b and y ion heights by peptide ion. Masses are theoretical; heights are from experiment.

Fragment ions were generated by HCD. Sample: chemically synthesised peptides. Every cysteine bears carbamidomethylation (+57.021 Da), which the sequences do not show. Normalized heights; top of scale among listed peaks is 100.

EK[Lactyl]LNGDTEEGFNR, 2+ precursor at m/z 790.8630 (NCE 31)
175.119,79.0 (y1)
289.162,18.9 (y2)
330.166,99.8 (b2)
436.230,5.2 (y3)
443.250,9.5 (b3)
484.209,7.4 (y8^2)
493.252,61.4 (y4)
557.293,4.5 (b4)
622.294,26.7 (y5)
751.337,8.4 (y6)
852.385,54.2 (y7)
959.432,26.0 (b8)
967.412,20.6 (y8)
1024.433,94.1 (y9)
1138.476,100.0 (y10)
1251.560,71.6 (y11)

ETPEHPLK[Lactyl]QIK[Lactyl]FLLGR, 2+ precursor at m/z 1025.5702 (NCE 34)
175.119,11.8 (y1)
231.098,2.2 (b2)
232.140,9.3 (y2)
345.224,5.5 (y3)
457.193,1.9 (b4)
458.309,4.0 (y4)
594.252,7.8 (b5)
605.377,5.3 (y5)
623.880,1.3 (y9^2)
728.948,6.2 (y11^2)
797.477,7.3 (y12^2)
805.493,10.0 (y6)
910.525,14.5 (y14^2)
918.577,8.5 (y7)
1004.505,3.0 (b8)
1046.636,12.8 (y8)
1132.563,2.4 (b9)
1245.647,2.3 (b10)
1246.752,14.2 (y9)
1359.836,8.5 (y10)
1456.889,100.0 (y11)
1593.948,4.2 (y12)
1722.990,1.4 (y13)

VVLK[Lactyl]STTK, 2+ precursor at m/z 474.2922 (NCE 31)
147.113,26.3 (y1)
199.144,46.1 (b2)
248.160,6.2 (y2)
300.192,1.8 (b5^2)
312.228,1.4 (b3)
318.682,0.9 (y5^2)
349.208,8.3 (y3)
375.224,20.4 (y6^2)
401.239,5.5 (b7^2)
424.758,5.7 (y7^2)
436.240,20.5 (y4)
636.356,30.2 (y5)
700.424,0.1 (b6)
749.440,100.0 (y6)
848.509,19.6 (y7)

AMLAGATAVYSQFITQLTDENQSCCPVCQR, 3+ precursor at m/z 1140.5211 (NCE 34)
175.119,49.7 (y1)
203.085,35.9 (b2)
303.178,17.4 (y2)
316.169,22.5 (b3)
330.168,6.6 (y5^2)
387.206,4.1 (b4)
444.228,8.4 (b5)
463.208,79.6 (y3)
515.265,10.4 (b6)
616.312,10.0 (b7)
659.329,100.0 (y5)
687.349,13.7 (b8)
786.418,13.3 (b9)
819.360,39.8 (y6)
979.391,31.7 (y7)
1066.423,57.0 (y8)
1194.481,15.9 (y9)
1308.524,22.9 (y10)
1311.640,5.5 (b13)
1437.567,13.9 (y11)
1552.594,21.8 (y12)
1653.641,20.0 (y13)
1766.725,10.4 (y14)

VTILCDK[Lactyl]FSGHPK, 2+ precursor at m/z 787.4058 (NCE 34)
147.113,32.6 (y1)
201.123,80.6 (b2)
244.166,100.0 (y2)
314.207,34.7 (b3)
381.224,19.3 (y3)
427.292,11.8 (b4)
438.246,21.4 (y4)
525.278,49.8 (y5)
672.346,50.7 (y6)
872.462,63.1 (y7)
987.489,94.9 (y8)

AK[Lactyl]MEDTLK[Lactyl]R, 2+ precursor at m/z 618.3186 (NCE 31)
175.119,15.8 (y1)
272.160,68.2 (b2)
295.187,0.1 (y4^2)
324.139,0.1 (b5^2)
375.235,7.0 (y2)
403.201,7.6 (b3)
431.205,0.3 (b7^2)
482.742,0.5 (y7^2)
488.319,4.5 (y3)
532.244,2.2 (b4)
582.800,5.2 (y8^2)
589.367,17.7 (y4)
647.271,0.6 (b5)
704.394,22.5 (y5)
748.318,0.5 (b6)
833.436,44.3 (y6)
861.402,0.1 (b7)
964.477,100.0 (y7)
1164.593,0.7 (y8)

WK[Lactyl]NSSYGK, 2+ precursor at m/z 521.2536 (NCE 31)
147.113,53.2 (y1)
204.134,63.5 (y2)
367.198,25.5 (y3)
387.203,20.1 (b2)
428.214,15.6 (y7^2)
454.230,18.0 (y4)
501.246,1.9 (b3)
541.262,38.3 (y5)
655.305,100.0 (y6)
855.421,70.3 (y7)

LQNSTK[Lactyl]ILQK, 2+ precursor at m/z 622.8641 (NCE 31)
147.113,28.3 (y1)
242.150,100.0 (b2)
275.171,11.9 (y2)
356.193,6.8 (b3)
388.255,32.8 (y3)
443.225,6.6 (b4)
501.340,21.3 (y4)
701.456,8.1 (y5)
802.503,17.1 (y6)
857.473,8.3 (b7)
889.535,11.5 (y7)
1003.578,75.9 (y8)
1131.637,3.0 (y9)

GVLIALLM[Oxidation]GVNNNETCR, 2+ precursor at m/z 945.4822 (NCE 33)
157.097,12.9 (b2)
175.119,90.6 (y1)
270.181,100.0 (b3)
383.265,12.9 (b4)
454.302,62.0 (b5)
567.386,30.7 (b6)
1063.458,22.2 (y9)
1507.699,24.7 (y13)

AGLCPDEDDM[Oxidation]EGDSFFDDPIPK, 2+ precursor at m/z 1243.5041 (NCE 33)
147.113,28.6 (y1)
242.150,20.7 (b3)
244.166,100.0 (y2)
454.302,16.2 (y4)

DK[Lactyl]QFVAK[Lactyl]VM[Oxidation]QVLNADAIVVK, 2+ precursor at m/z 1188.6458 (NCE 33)
147.113,21.2 (y1)
246.181,14.5 (y2)
316.150,55.4 (b2)
345.250,20.6 (y3)
444.209,100.0 (b3)
458.334,10.7 (y4)
529.371,21.7 (y5)
591.277,48.7 (b4)
644.398,11.7 (y6)
690.346,14.0 (b5)
715.435,8.9 (y7)
761.383,13.9 (b6)
829.478,19.5 (y8)
942.562,24.9 (y9)
961.499,14.3 (b7)
1041.630,9.0 (y10)
1060.567,6.4 (b8)
1169.689,7.7 (y11)
1316.724,26.2 (y12)
1415.793,14.6 (y13)
1615.909,6.8 (y14)
1686.946,16.5 (y15)

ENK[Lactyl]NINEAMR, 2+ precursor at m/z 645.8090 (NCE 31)
175.119,100.0 (y1)
244.093,25.0 (b2)
306.159,8.0 (y2)
377.197,21.2 (y3)
444.209,15.7 (b3)
506.239,13.7 (y4)
524.266,3.7 (y8^2)
620.282,68.1 (y5)
671.336,1.0 (b5)
733.366,31.5 (y6)
847.409,47.7 (y7)
985.458,0.2 (b8)
1047.525,15.7 (y8)
1161.568,0.7 (y9)